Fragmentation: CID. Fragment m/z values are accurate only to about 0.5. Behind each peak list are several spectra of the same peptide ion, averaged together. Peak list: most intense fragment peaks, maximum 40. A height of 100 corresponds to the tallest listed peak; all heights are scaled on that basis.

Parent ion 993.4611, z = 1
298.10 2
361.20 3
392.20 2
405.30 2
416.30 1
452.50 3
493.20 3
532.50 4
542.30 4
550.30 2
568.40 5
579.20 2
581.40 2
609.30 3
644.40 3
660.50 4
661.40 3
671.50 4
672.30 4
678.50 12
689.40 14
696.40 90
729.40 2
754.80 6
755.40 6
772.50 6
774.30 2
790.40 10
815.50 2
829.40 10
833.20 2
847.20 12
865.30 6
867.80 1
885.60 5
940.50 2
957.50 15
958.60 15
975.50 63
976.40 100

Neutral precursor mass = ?
By the relation M = (m/z − 1.00728) × 1, M is 992.454 Da.

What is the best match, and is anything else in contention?
1. C[Carbamidomethyl]HPFFTGK: 99%

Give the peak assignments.
  976.40 p-17
  696.40 y6
  975.50 p-18
  689.40 b5
  678.50 y6-18
  790.40 b6
  829.40 b7-18
  581.40 y5-18